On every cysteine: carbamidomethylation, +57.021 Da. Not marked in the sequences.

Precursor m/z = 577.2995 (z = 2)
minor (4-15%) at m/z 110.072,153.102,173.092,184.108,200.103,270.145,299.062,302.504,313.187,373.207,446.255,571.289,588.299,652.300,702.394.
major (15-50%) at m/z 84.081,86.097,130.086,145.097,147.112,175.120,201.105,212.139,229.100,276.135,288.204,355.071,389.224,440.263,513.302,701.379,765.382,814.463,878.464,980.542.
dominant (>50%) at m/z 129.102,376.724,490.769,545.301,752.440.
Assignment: M(+15.99)KLLQM(+15.99)TEK
Assignment confidence: 99%
Formula: C48H88N12O16S2; Monoisotopic mass: 1152.5883 Da; Mass error: -3.3 ppm; Intensity explained: 42%; Cleavages seen: 5 of 8; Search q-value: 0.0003; Protein match: Uncharacterized protein (A0A7M7Q3P4); Observed mass: 1152.584 Da; Order not fixed by the main ion series: M1-K2, Q5-T7
Ions assigned:
84.081: immonium K-17
86.097: immonium L/I
129.102: y1-18
130.086: y1-17
147.112: y1
212.139: b2-64
276.135: b2
389.224: b3
545.301: precursor-64(2+)
588.299: y5-64
652.300: y5
765.382: y6
878.464: b7

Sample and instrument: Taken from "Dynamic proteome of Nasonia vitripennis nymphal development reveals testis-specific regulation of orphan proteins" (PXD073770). Derived from Nasonia vitripennis. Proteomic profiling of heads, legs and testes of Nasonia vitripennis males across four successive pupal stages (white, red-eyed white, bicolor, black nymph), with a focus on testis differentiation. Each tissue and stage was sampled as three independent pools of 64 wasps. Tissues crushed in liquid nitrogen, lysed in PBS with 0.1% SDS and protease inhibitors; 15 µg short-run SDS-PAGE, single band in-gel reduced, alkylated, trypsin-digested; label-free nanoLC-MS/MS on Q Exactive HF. Digestion enzyme: trypsin. Source instrument: Q Exactive HF.